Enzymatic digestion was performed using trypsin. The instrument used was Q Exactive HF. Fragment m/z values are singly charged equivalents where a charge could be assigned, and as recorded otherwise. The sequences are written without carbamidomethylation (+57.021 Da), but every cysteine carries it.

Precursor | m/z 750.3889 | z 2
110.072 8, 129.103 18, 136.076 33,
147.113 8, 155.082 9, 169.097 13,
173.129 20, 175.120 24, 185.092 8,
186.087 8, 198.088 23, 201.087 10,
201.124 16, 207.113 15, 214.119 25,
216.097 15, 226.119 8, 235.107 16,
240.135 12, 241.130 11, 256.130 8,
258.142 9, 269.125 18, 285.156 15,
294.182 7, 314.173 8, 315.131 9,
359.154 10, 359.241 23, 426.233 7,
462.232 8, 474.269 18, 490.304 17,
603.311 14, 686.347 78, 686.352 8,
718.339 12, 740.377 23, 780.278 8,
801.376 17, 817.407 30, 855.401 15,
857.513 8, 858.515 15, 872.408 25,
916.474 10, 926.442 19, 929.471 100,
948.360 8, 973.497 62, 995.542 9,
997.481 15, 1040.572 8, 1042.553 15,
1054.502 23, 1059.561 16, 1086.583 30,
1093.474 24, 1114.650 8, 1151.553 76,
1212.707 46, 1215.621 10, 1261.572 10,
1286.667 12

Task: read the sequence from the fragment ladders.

The neutral mass calculated from the precursor m/z 750.3889 and charge 2+ is 1498.763 Da.

Starting from water plus a proton (19.018), the y series reads from the C-terminus:
y1 175.120: +156.102 = R
y3 359.241: +184.121 = a gap consistent with A + L/I
y4 474.269: +115.028 = D
y5 603.311: +129.042 = E
y6 718.339: +115.028 = D
y7 817.407: +99.068 = V
y8 916.474: +99.067 = V
y9 973.497: +57.023 = G
y10 1086.583: +113.086 = L/I
y11 1215.621: +129.038 = E
y12 1286.667: +71.046 = A
Subtracting the last y ion from MH+: 213.10 = a gap consistent with G + R, or N + V

b ions, from the N-terminus, starting at a proton (1.007):
b2 214.119: +213.112 = a gap consistent with G + R, or N + V
b3 285.156: +71.037 = A

These singly charged ions give only part of the sequence: [213.112 Da]AELGVVDED[184.121 Da]R. Leu and Ile weigh the same, so both are written L.

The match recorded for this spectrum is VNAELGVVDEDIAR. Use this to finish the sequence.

VN weighs 213.111, for the gap of 213.112.
IA weighs 184.121, for the gap of 184.121.
The whole peptide comes to 1498.763 Da, against 1498.763 measured.

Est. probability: 0.99
Interpreted peaks:
* 175.120 = y1
* 214.119 = b2
* 285.156 = b3
* 314.173 = internal AEL
* 315.131 = internal NAE
* 359.241 = y3
* 474.269 = y4
* 603.311 = y5
* 718.339 = y6
* 817.407 = y7
* 916.474 = y8
* 973.497 = y9
* 1086.583 = y10
* 1215.621 = y11
* 1286.667 = y12